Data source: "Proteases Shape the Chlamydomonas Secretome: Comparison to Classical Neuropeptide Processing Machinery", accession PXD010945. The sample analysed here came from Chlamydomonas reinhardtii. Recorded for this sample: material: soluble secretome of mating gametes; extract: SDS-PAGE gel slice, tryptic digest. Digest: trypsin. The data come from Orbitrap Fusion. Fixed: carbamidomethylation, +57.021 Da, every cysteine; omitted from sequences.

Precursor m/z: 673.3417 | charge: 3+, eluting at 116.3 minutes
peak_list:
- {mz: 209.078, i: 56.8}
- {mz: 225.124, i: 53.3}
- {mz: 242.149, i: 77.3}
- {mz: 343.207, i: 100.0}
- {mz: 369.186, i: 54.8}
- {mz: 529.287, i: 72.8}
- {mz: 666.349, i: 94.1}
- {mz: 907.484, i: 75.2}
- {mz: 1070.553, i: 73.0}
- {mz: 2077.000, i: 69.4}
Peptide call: LQTDYVDLYQIHWPAR [strong]
Modified residues: none; Monoisotopic mass: 2017.0058 Da; Precursor error: -1.2 ppm; Share of listed intensity explained: 75%; Protein: NADP-dependent oxidoreductase domain-containing protein (CHLRE_17g699900v5, A0A2K3CNV0); Position in protein: 138-153; Precursor neutral mass: 2017.003 Da; Order taken from the database: L1-Q2, T3-L8, Q10-I11, P14-R16
Labelled peaks:
343.21  y3
529.29  y4
666.35  y5
907.48  y7
1070.55  y8
242.15  b2
225.12  b2-17